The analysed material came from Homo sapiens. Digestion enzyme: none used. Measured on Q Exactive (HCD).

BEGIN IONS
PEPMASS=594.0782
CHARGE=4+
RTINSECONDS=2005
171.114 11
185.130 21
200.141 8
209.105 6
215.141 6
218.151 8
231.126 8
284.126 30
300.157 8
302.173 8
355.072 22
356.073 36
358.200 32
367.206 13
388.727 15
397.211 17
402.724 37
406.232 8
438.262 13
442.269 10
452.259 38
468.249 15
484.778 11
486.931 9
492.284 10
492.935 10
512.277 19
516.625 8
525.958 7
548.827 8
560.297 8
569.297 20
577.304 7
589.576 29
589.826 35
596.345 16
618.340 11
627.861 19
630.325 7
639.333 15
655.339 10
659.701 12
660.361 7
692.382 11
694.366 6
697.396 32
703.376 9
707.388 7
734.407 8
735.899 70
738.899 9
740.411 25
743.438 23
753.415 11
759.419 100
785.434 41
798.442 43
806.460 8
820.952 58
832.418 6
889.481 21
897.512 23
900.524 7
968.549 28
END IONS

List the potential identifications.
1. PGELAKHAVSEGTKAVTKYTSAK - very strong

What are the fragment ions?
759.419 is y22^3 | 735.899 is y14^2 | 820.952 is y16^2 | 798.442 is y7 | 785.434 is y15^2 | 452.259 is b9^2 | 402.724 is b8^2 | 589.826 is precursor-NH3^4 | 358.200 is b7-H2O^2 | 697.396 is y6 | 284.126 is b3 | 589.576 is precursor-H2O^4 | 968.549 is y9 | 740.411 is y21^3 | 897.512 is y8 | 889.481 is y17^2 | 185.130 is LA internal | 569.297 is y5 | 627.861 is y12^2 | 397.211 is b4 | 596.345 is b6 | 468.249 is b5 | 639.333 is b13^2 | 367.206 is b7^2 | 659.701 is y19^3 | 171.114 is AV internal | 692.382 is y13^2 | 484.778 is y9^2 | 492.284 is VTKY internal | 492.935 is b15^3 | 442.269 is ELAK internal | 703.376 is b14^2 | 738.899 is b15^2 | 218.151 is y2 | 560.297 is b11^2 | 200.141 is y2-H2O | 548.827 is y10^2 | 300.157 is GEL internal | 406.232 is y4 | 525.958 is b16^3 | 630.325 is b13-H2O^2 | 209.105 is HA internal

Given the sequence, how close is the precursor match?
The m/z should be 594.0748 in theory, so the error is +5.8 ppm.

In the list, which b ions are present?
b3, b4, b5, b6, b7, b8, b9, b11, b13, b14, b15 and b16.